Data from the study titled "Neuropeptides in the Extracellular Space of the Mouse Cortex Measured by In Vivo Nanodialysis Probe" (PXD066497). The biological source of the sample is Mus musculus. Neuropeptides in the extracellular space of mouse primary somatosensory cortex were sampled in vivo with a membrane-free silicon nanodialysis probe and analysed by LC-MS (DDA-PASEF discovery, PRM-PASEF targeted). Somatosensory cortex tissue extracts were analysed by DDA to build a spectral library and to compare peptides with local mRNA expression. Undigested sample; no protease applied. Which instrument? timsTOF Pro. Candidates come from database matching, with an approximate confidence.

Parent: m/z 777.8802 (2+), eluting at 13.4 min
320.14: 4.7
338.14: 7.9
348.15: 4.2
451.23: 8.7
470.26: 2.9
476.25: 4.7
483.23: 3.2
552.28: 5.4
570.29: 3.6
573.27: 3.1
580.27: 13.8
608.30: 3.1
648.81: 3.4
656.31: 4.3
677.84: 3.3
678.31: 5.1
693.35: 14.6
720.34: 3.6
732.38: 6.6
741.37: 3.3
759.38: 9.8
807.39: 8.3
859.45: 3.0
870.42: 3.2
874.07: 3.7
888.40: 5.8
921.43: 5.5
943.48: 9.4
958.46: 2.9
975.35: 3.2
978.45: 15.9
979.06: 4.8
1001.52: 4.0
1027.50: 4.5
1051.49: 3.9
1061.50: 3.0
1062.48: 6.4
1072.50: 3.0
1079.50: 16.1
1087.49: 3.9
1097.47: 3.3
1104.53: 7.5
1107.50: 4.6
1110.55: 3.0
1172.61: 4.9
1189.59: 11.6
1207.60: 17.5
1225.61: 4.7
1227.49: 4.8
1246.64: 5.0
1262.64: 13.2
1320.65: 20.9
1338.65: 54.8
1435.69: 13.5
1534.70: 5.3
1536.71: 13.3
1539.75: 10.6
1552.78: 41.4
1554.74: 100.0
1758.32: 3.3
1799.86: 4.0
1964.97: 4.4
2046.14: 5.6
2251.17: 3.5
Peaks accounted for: 348.15 y3 +MPT | 476.25 y4 +K | 1104.53 y10 | 677.84 y12^2+ +HL | 338.14 b3 +[Acetyl]-ASH | 451.23 b4 +L | 580.27 b5 +E | 693.35 b6 +L | 807.39 b7 +N | 921.43 b8 +N | 978.45 b9 +G | 1079.50 b10 +T | 1207.60 b11 +K | 1338.65 b12 +M | 1435.69 b13 +P | 958.46 y9-NH3 | 1087.49 y10-NH3 | 320.14 b3-H2O | 1061.50 b10-H2O | 1062.48 b10-NH3 | 1189.59 b11-H2O | 1320.65 b12-H2O | 1554.74 prec
Best match: [Acetyl]-ASHLELNNGTKMPT 0.99
PTMs: acetylation on the N-terminus | Error: -3.2 ppm | Share of listed intensity explained: 59% | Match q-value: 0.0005 | Protein's organism: Mus musculus | Precursor neutral mass: 1553.746 Da